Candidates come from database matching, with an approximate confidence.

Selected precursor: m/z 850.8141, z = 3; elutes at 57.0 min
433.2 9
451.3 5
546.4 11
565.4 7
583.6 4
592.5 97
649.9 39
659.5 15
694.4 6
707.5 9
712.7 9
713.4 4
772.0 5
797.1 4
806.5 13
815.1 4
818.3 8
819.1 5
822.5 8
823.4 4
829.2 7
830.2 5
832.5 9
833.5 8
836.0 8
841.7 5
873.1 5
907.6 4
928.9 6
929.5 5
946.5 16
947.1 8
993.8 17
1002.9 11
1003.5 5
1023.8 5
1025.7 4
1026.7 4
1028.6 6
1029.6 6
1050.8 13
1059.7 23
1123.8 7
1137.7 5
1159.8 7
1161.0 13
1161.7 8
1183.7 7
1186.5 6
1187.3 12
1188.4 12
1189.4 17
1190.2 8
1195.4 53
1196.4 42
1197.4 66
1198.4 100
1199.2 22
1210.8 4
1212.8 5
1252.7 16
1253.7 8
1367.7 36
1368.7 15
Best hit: [TMTpro]-QLIFTTEDN[Deamidated]GK[TMTpro]ENK[TMTpro]
ID confidence: secure, 99%
Mods: a TMTpro tag on the N-terminus, deamidation on N9, a TMTpro tag on K11 and a TMTpro tag on K14
Chemical formula: C94[13C]21H187N21[15N]6O36
Calculated monoisotopic mass: 2549.4159 Da
Precursor mass error: +1.8 ppm
Protein: Translin-associated protein X (TSNAX, Q99598)
Interpreted peaks: [(451.3, "y1"), (565.4, "y2"), (694.4, "y3"), (1183.7, "y5"), (592.5, "y5²⁺"), (649.9, "y6²⁺"), (707.5, "y7²⁺"), (772.0, "y8²⁺"), (822.5, "y9²⁺"), (873.1, "y10²⁺"), (946.5, "y11²⁺"), (1002.9, "y12²⁺"), (1059.7, "y13²⁺"), (433.2, "b1"), (546.4, "b2"), (659.5, "b3"), (806.5, "b4"), (907.6, "b5"), (1137.7, "b7"), (1252.7, "b8"), (1367.7, "b9"), (712.7, "b10²⁺"), (993.8, "b12²⁺"), (1050.8, "b13²⁺ or y13-H2O²⁺"), (1253.7, "b8 iso1"), (1368.7, "b9 iso1")]

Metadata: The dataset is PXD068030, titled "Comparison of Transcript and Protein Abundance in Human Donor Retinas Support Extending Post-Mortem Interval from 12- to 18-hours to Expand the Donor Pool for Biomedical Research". Material from Homo sapiens was analysed. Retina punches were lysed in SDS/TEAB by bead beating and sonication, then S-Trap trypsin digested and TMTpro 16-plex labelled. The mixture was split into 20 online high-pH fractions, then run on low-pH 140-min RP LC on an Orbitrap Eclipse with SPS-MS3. Sample conditions: material: retina (macular punch inferior to fovea); mixed in multiplex: post-mortem interval 12 h and 18 h, 7 donors; fraction: high pH fraction 30% acetonitrile. Protease: trypsin. Instrument: Orbitrap Eclipse (fragmentation by CID). The fragment scans are low resolution (about ±0.5 m/z).